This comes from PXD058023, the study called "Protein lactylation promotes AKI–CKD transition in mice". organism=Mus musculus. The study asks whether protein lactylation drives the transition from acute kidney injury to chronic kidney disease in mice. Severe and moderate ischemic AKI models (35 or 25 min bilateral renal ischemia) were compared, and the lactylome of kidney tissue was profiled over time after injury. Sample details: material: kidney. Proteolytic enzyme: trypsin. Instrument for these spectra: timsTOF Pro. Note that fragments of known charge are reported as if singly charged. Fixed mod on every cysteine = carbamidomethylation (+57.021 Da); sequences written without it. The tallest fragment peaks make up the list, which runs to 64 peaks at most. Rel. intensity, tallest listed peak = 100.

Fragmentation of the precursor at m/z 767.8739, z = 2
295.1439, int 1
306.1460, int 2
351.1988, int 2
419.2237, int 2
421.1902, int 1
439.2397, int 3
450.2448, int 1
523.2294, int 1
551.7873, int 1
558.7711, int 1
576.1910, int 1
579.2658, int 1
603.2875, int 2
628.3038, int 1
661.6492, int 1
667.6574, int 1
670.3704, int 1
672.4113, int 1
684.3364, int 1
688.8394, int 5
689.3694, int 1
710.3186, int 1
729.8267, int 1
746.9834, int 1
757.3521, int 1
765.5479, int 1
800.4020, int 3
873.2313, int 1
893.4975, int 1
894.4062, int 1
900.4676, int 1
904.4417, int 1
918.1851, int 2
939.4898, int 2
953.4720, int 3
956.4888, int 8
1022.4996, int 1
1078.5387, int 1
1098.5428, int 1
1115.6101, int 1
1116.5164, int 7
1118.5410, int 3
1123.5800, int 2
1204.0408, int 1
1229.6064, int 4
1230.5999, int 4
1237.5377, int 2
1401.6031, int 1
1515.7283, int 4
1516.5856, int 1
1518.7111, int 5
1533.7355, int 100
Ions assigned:
800.4020 y5
450.2448 y6++
956.4888 y7
1116.5164 y8
558.7711 y8++
1229.6064 y9
688.8394 y10++
306.1460 b3
419.2237 b4
579.2658 b5
1230.5999 y9 isotope
Hits:
1. SAFLCGVM(+15.99)K(+86.04)TYR, 85%
PTMs: oxidation on M8 and hydroxyisobutyrylation on K9
Elemental formula: C67H107N17O20S2
Precursor mass error: +0.8 ppm
Share of listed intensity explained: 19%
Bonds covered: 6 of 11
Order not shown by the fragments: S1-A2, M8-R12